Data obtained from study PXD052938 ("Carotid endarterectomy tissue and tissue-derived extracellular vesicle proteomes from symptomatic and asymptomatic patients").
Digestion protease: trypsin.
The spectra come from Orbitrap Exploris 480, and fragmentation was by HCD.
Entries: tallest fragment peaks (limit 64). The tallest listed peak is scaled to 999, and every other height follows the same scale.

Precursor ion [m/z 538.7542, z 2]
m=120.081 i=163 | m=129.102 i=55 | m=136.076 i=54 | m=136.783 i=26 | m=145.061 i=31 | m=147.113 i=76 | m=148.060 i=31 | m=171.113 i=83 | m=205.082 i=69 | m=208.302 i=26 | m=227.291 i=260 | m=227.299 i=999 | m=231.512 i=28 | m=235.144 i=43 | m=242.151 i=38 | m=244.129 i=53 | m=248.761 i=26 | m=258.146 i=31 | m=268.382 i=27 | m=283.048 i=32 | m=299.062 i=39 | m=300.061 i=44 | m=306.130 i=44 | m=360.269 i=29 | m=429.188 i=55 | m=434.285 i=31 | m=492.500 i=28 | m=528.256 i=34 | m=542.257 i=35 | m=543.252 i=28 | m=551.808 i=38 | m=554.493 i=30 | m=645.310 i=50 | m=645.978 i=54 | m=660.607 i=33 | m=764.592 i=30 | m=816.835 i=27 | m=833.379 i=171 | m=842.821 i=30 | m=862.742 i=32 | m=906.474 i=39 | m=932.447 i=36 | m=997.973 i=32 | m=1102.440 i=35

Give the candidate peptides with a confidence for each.
1) SGVYQHVTGE	very high, 99%

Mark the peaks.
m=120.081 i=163 [unknown] | m=129.102 i=55 [unknown] | m=136.076 i=54 [immonium Y] | m=136.783 i=26 [unknown] | m=145.061 i=31 [b2] | m=147.113 i=76 [unknown] | m=148.060 i=31 [y1] | m=171.113 i=83 [unknown] | m=205.082 i=69 [y2] | m=208.302 i=26 [unknown] | m=227.291 i=260 [unknown] | m=227.299 i=999 [unknown] | m=231.512 i=28 [unknown] | m=235.144 i=43 [unknown] | m=242.151 i=38 [unknown] | m=244.129 i=53 [b3] | m=248.761 i=26 [unknown] | m=258.146 i=31 [unknown] | m=268.382 i=27 [unknown] | m=283.048 i=32 [unknown] | m=299.062 i=39 [unknown] | m=300.061 i=44 [unknown] | m=306.130 i=44 [y3] | m=360.269 i=29 [unknown] | m=429.188 i=55 [unknown] | m=434.285 i=31 [unknown] | m=492.500 i=28 [unknown] | m=528.256 i=34 [unknown] | m=542.257 i=35 [y5] | m=543.252 i=28 [unknown] | m=551.808 i=38 [unknown] | m=554.493 i=30 [unknown] | m=645.310 i=50 [unknown] | m=645.978 i=54 [unknown] | m=660.607 i=33 [unknown] | m=764.592 i=30 [unknown] | m=816.835 i=27 [unknown] | m=833.379 i=171 [y7] | m=842.821 i=30 [unknown] | m=862.742 i=32 [unknown] | m=906.474 i=39 [unknown] | m=932.447 i=36 [y8] | m=997.973 i=32 [unknown] | m=1102.440 i=35 [unknown]

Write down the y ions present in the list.
y1, y2, y3, y5, y7 and y8.

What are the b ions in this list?
b2 and b3.

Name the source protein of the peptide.
Cathepsin B (CTSB, P07858), residues 264 to 273.